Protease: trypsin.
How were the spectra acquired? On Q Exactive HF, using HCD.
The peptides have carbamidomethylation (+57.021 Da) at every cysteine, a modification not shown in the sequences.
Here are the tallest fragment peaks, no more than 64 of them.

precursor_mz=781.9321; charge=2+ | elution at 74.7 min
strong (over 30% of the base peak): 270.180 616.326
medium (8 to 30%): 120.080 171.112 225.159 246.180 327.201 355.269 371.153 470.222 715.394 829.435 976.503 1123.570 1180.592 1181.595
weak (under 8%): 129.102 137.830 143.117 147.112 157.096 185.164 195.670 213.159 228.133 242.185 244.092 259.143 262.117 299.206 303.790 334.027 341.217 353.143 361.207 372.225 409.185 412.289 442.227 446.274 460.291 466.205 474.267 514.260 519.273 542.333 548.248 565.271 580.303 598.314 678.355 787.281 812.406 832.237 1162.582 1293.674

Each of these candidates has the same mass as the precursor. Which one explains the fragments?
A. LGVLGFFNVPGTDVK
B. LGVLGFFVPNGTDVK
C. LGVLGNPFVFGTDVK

Which one? A, LGVLGFFNVPGTDVK.

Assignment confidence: 99%
Assignments:
y6 616.326
b3 270.180
y9 976.503
y11 isotope 1181.595
y11 1180.592
imm F 120.080
internal-PGTD 371.153
y7 715.394
b2 171.112
y8 829.435
internal-PGTDV 470.222
y2 246.180
y10 1123.570
internal-GVLG 327.201
y12 1293.674
y6-H2O 598.314
y1-H2O 129.102
internal-FFN 409.185
internal-VL-CO 185.164
y1 147.112
y3 361.207
internal-FN 262.117
internal-GFFN 466.205
y8-NH3 812.406
a3 242.185
y11-H2O 1162.582
internal-VL 213.159
a2 143.117
y5 519.273
internal-GV 157.096